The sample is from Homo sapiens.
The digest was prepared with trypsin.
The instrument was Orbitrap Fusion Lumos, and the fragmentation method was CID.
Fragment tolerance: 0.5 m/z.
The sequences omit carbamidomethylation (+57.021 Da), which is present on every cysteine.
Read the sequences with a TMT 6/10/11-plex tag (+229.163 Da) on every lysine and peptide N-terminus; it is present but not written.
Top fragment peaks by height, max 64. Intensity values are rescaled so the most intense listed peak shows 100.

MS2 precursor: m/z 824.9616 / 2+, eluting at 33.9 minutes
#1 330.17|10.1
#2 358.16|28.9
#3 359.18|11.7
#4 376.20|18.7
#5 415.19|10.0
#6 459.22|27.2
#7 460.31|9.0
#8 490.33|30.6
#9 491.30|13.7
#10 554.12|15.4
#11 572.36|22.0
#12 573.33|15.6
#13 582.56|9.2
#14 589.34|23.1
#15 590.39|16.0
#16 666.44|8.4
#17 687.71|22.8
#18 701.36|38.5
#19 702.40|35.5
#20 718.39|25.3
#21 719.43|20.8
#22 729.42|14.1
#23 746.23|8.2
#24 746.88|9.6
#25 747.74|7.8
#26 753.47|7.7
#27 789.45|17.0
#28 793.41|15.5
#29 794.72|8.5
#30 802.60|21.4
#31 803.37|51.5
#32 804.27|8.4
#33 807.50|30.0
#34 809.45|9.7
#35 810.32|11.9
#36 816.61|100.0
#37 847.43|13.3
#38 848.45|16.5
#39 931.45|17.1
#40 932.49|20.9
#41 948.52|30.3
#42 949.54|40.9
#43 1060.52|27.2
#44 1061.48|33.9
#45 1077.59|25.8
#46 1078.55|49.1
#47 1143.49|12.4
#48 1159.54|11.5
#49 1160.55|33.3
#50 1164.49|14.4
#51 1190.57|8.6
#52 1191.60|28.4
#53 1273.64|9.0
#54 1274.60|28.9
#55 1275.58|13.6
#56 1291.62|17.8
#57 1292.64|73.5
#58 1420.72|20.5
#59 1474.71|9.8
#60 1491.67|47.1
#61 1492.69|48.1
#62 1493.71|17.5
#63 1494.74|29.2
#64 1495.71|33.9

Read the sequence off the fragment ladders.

Precursor m/z 824.9616 at 2+ works out to 1647.909 Da neutral mass.

Stepping through the y ions from the C-terminus, beginning from water plus a proton (19.018):
y1 376.20: +357.18 = K(+229.16)
y2 490.33: +114.13 = N
y3 589.34: +99.01 = V
y4 718.39: +129.05 = E
y5 847.43: +129.04 = E
y6 948.52: +101.09 = T
y7 1077.59: +129.07 = E
y8 1190.57: +112.98 = L/I
y9 1291.62: +101.05 = T
Last y -> MH+ (whole peptide): 357.30 = Q with the terminal +229.16

b series, read from the N-terminus, beginning at a proton (1.007):
b1 358.16: +357.15 = Q with the terminal +229.16
b2 459.22: +101.06 = T
b3 572.36: +113.14 = L/I
b4 701.36: +129.00 = E
b6 931.45: +230.09 = a gap that could be D + D, or E + T, or M + V
b7 1060.52: +129.07 = E
b8 1159.54: +99.02 = V
b9 1273.64: +114.10 = N
Going from the last b ion to the whole peptide (MH+ minus water): 357.27 = K(+229.16)

Peptide matched to the spectrum: QTIETEEVNK, computed mass 1647.909 Da. The masses do not tell L from I, so that choice is not read from the ladders.

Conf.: confident
Peaks accounted for:
701.36 b_4
490.33 y_2
948.52 y_6
1274.60 y_9-NH3
358.16 b_1
1060.52 b_7
459.22 b_2
1077.59 y_7
718.39 y_4
589.34 y_3
572.36 b_3
376.20 y_1
1291.62 y_9
931.45 b_6
491.30 y_2 13C
1275.58 y_9-NH3 13C
847.43 y_5
1159.54 b_8
330.17 a_1
460.31 b_2 13C
1273.64 b_9
1190.57 y_8